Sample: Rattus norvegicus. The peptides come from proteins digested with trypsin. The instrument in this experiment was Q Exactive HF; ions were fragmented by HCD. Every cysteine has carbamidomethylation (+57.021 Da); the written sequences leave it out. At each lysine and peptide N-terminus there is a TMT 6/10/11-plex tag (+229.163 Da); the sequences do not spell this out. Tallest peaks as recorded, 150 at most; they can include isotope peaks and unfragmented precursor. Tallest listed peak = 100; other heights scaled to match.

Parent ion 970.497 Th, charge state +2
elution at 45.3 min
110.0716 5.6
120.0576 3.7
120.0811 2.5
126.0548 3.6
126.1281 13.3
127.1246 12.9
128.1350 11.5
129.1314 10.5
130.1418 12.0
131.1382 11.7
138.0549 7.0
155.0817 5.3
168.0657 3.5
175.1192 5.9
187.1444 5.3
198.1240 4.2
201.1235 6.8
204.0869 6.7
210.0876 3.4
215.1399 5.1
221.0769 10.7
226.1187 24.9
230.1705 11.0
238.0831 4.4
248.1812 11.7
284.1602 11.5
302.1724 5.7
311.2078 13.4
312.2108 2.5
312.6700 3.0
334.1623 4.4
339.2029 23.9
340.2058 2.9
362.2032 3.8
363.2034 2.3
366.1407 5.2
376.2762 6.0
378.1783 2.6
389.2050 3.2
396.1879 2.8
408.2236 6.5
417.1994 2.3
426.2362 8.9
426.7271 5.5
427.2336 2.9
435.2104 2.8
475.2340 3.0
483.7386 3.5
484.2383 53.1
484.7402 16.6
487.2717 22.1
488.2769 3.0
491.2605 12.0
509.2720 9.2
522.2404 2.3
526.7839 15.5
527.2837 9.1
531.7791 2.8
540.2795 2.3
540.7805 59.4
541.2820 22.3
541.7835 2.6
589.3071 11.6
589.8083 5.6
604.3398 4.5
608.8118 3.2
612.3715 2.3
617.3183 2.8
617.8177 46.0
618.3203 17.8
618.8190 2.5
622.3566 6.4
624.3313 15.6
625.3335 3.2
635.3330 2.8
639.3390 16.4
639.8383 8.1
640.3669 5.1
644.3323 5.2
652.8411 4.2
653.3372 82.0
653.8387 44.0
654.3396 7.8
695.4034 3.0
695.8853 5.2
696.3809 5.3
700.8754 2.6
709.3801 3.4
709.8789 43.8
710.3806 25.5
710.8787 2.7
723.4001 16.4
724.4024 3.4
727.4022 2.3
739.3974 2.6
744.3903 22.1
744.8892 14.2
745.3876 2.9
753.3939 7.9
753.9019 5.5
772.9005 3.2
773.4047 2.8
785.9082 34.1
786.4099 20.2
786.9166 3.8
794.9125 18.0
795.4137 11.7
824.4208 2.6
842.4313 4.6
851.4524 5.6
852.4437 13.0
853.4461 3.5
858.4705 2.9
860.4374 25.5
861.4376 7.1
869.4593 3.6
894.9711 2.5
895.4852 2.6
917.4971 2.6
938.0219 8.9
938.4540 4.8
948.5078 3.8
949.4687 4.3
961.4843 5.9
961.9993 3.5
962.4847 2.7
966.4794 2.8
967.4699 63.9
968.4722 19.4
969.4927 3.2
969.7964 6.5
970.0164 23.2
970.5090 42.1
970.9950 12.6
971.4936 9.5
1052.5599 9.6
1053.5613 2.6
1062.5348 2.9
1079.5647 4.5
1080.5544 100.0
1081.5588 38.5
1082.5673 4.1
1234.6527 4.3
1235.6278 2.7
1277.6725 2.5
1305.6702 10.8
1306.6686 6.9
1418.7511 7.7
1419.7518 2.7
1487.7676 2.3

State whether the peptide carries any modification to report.
Negative.

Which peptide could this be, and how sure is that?
AADHVEDLPGALSTLSD (almost certain, 99%)

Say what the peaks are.
110.0716 imm H; 126.1281 reporter; 127.1246 reporter; 128.1350 reporter; 129.1314 reporter; 130.1418 reporter; 131.1382 reporter; 155.0817 internal PG; 187.1444 internal TL-CO; 201.1235 internal LS; 215.1399 internal TL; 221.0769 y2; 226.1187 internal PGA; 230.1705 intact tag; 284.1602 internal LST-H2O; 302.1724 internal LST; 334.1623 y3; 339.2029 internal LPGA; 340.2058 internal LPGA+i; 389.2050 internal STLS; 417.1994 y4-H2O; 426.2362 internal PGALS; 435.2104 y4; 487.2717 b3; 488.2769 b3+i; 522.2404 y5; 527.2837 internal PGALST; 531.7791 b8-H2O²⁺; 540.7805 b8²⁺; 541.2820 b8²⁺+i; 541.7835 b8²⁺+2i; 589.3071 b9²⁺; 589.8083 b9²⁺+i; 608.8118 b10-H2O²⁺; 617.3183 y6-H2O; 617.8177 b10²⁺; 618.3203 b10²⁺+i; 618.8190 b10²⁺+2i; 624.3313 b4; 625.3335 b4+i; 644.3323 b11-H2O²⁺; 653.3372 b11²⁺; 653.8387 b11²⁺+i; 654.3396 b11²⁺+2i; 695.4034 a5; 700.8754 b12-H2O²⁺; 709.8789 b12²⁺; 710.3806 b12²⁺+i; 710.8787 b12²⁺+2i; 723.4001 b5; 724.4024 b5+i; 744.3903 b13-H2O²⁺; 744.8892 b13-H2O²⁺+i; 745.3876 b13-H2O²⁺+2i; 753.3939 b13²⁺; 753.9019 b13²⁺+i; 794.9125 b14-H2O²⁺; 795.4137 b14-H2O²⁺+i; 842.4313 y9-H2O; 851.4524 b15-H2O²⁺; 852.4437 b6; 853.4461 b6+i; 860.4374 y9; 861.4376 y9+i; 894.9711 b16-H2O²⁺; 961.4843 precursor-H2O²⁺; 967.4699 b7; 968.4722 b7+i; 1052.5599 a8; 1053.5613 a8+i; 1062.5348 b8-H2O; 1080.5544 b8; 1081.5588 b8+i; 1082.5673 b8+2i; 1277.6725 a11; 1305.6702 b11; 1306.6686 b11+i; 1418.7511 b12; 1419.7518 b12+i; 1487.7676 b13-H2O